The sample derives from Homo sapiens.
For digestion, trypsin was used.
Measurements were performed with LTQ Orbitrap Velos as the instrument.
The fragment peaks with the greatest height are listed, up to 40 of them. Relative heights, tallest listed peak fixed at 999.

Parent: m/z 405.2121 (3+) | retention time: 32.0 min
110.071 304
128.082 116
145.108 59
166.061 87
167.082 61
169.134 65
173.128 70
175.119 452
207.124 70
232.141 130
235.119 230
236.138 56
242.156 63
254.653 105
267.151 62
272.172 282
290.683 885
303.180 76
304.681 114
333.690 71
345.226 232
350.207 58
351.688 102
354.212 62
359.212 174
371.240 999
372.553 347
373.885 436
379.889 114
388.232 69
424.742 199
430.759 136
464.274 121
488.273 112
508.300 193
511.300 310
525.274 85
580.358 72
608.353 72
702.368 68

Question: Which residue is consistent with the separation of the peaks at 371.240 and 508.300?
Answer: That is a gap of 137.060, so it matches histidine (H) (residue mass 137.059).

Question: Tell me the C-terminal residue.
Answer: Arginine (R).

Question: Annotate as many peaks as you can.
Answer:
  175.119 y1 +R
  371.240 y3 +PV
  508.300 y4 +H
  254.653 y4^2
  303.180 y5^2 +P
  232.141 b1 +(+144.10)-S
  345.226 b2 +L
  354.212 y3-NH3
  511.300 b4-H3PO4
  608.353 b5-H3PO4
  372.553 prec-H3PO4^3
  207.124 int(PH-CO)
  235.119 int(PH)
  110.071 imm. H
  145.108 tag ion

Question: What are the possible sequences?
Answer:
#1 (+144.10)-SLPS(+79.97)PHPVR (99%)

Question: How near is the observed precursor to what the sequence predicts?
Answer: The error is +0.5 ppm relative to the theoretical m/z of 405.2119.

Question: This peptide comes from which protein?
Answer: Centromere-associated protein E (CENPE, Q02224), residues 2651 to 2659.

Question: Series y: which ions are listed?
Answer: y1, y3, y4 and y5.

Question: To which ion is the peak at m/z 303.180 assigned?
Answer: Ion y5^2 is the peak at m/z 303.180: the last 5 residues (PHPVR), charge 2+.